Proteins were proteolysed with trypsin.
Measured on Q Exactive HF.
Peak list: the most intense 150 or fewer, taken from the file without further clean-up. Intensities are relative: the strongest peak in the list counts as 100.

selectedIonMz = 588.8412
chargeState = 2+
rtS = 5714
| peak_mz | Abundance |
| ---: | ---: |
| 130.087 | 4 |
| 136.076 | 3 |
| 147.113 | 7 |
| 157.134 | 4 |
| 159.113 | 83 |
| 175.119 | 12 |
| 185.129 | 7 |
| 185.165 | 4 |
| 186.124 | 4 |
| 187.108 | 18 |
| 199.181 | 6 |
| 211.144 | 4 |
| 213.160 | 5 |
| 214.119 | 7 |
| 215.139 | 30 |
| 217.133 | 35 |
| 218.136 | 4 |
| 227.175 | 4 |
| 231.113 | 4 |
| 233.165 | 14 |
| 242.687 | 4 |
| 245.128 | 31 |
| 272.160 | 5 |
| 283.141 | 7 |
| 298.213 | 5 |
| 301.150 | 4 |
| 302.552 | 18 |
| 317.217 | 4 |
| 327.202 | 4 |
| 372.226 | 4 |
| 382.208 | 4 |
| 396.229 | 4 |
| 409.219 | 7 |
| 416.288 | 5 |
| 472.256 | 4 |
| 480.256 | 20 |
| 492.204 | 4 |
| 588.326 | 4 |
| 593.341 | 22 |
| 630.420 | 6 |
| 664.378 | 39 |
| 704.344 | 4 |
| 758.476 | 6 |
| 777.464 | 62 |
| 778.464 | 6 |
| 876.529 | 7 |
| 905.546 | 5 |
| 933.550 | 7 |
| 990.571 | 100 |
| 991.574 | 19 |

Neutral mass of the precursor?
1175.668 Da = 2 × (m/z − 1.00728).

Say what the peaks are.
m/z 175.119: y1 +R
m/z 409.219: y3 +FS
m/z 480.256: y4 +A
m/z 593.341: y5 +L
m/z 664.378: y6 +A
m/z 777.464: y7 +L
m/z 876.529: y8 +V
m/z 933.550: y9 +G
m/z 990.571: y10 +G
m/z 187.108: b2 +SV
m/z 301.150: b4 +GG
m/z 283.141: b4-H2O
m/z 382.208: b5-H2O
m/z 159.113: a2
m/z 157.134: internal LA-CO
m/z 185.129: internal LA
m/z 185.165: internal VL-CO
m/z 213.160: internal VL
m/z 214.119: internal VGG
m/z 298.213: internal LAL
m/z 327.202: internal GGVL
m/z 778.464: y7 13C
m/z 991.574: y10 13C

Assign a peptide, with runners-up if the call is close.
SVGGVLALAFSR (prob. 0.99)

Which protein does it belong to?
Protein TRIGALACTOSYLDIACYLGLYCEROL 1 (KK1_040711, A0A151R603), residues 163 to 174.